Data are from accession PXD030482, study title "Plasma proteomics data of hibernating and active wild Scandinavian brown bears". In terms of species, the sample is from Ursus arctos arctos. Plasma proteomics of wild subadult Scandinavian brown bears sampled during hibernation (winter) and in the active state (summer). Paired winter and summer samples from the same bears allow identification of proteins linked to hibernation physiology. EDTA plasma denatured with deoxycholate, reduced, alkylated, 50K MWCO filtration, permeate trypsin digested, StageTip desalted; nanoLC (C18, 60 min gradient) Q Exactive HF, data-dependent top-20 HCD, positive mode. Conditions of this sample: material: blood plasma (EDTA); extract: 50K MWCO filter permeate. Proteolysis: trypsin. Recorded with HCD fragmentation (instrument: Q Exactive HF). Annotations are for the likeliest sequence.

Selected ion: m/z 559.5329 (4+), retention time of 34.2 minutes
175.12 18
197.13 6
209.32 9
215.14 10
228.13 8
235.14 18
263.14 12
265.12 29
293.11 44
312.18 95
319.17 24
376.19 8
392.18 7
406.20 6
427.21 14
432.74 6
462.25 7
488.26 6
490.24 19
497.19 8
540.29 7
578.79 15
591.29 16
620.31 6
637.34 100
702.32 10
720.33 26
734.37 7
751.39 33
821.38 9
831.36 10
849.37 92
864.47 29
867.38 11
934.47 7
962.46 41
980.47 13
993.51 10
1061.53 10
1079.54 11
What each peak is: [(175.12, "y1+ +R"), (312.18, "y2+ +H"), (427.21, "y3+ +D"), (540.29, "y4+ +L"), (637.34, "y5+ +P"), (319.17, "y5++"), (751.39, "y6+ +N"), (376.19, "y6++"), (864.47, "y7+ +L"), (432.74, "y7++"), (993.51, "y8+ +E"), (578.79, "y9++ +Y"), (867.38, "b8+"), (980.47, "b9+ +I"), (1079.54, "b10+ +V"), (620.31, "y5-NH3+"), (488.26, "y8-H2O++"), (490.24, "b5-H2O+"), (591.29, "b6-H2O+"), (720.33, "b7-H2O+"), (849.37, "b8-H2O+"), (1061.53, "b10-H2O+"), (228.13, "internal-LN"), (235.14, "internal-VY-CO"), (263.14, "internal-VY"), (265.12, "internal-YE-CO"), (293.11, "internal-YE"), (392.18, "internal-VYE"), (406.20, "internal-YEL")]
Peptide candidates:
1. EGAIHTEEIVYELNPLDHR	almost certain
Modifications: none; Bond coverage: 11 of 18; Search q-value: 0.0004; Measured neutral mass: 2234.102 Da; Order taken from the database: E1-E8